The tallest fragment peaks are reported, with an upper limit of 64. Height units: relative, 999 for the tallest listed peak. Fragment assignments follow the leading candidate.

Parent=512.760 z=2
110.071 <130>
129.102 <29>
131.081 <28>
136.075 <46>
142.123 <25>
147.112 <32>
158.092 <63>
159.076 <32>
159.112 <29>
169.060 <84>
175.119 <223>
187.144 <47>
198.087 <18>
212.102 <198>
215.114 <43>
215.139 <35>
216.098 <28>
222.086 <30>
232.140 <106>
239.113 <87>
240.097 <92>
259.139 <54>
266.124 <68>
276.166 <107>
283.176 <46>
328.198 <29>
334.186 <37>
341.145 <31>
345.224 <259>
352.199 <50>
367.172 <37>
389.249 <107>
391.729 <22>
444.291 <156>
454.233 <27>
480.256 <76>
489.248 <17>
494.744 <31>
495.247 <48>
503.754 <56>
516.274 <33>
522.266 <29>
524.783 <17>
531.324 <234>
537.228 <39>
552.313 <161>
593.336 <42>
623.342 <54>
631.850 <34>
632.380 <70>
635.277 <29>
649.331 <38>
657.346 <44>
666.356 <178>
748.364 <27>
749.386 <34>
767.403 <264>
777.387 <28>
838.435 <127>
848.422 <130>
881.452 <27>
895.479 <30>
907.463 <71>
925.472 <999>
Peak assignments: 136.075 [imm. Y] | 158.092 [y1-NH3] | 159.076 [a2] | 169.060 [b2-H2O] | 175.119 [y1] | 187.144 [int(IT-CO)] | 198.087 [int(TN-H2O)] | 215.139 [int(IT)] | 216.098 [int(TN)] | 240.097 [b3-H2O] | 259.139 [y2-NH3] | 276.166 [y2] | 341.145 [b4-H2O] | 389.249 [y3] | 454.233 [y8-H2O(2+)] | 503.754 [p-H2O(2+)] | 552.313 [y4] | 649.331 [y5-NH3] | 666.356 [y5] | 749.386 [y6-H2O] | 767.403 [y6] | 838.435 [y7] | 907.463 [y8-H2O] | 925.472 [y8]
Rank 1: [Acetyl]-GSATNYITR
Assignment confidence: 90%
PTMs: acetylation on the N-terminus | Chemical formula: C43H69N13O16 | Share of listed intensity explained: 54% | Bond coverage: 8 of 8 | Order not shown by the fragments: none

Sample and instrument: organism=Homo sapiens. The sample was digested using trypsin. These are HCD spectra.